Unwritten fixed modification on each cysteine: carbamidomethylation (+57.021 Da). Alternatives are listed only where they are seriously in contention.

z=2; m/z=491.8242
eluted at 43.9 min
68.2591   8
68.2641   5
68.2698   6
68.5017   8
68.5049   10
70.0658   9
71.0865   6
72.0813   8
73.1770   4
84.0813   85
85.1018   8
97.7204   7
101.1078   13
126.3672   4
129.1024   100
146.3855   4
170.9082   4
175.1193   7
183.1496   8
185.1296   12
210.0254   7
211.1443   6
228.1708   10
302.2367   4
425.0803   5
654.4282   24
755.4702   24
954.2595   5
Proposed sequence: KVTPAVVIR - 0.90
Share of listed intensity explained: 46%
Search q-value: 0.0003
Observed mass: 981.634 Da
Residues whose order the peaks leave open: K1-V2, P4-I8
Explained peaks: 70.0658 -> imm P, 72.0813 -> imm V, 84.0813 -> imm K-NH3, 101.1078 -> a1, 175.1193 -> y1, 211.1443 -> b2-NH3, 228.1708 -> b2, 654.4282 -> y6, 755.4702 -> y7

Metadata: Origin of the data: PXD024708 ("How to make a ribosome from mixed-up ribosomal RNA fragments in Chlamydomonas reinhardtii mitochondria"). Organism(s): Chlamydomonas reinhardtii. The study characterises the mitochondrial ribosome of the green alga Chlamydomonas reinhardtii by biochemistry, cryo-EM, cryo-ET and amiRNA knockdowns. Mitoribosomes were isolated from purified mitochondria by sucrose density gradients, and gradient fractions were analysed by nanoLC-MS/MS to identify their protein composition. Only one run is deposited here. Protease for the digest: trypsin. Spectra were acquired on Q Exactive.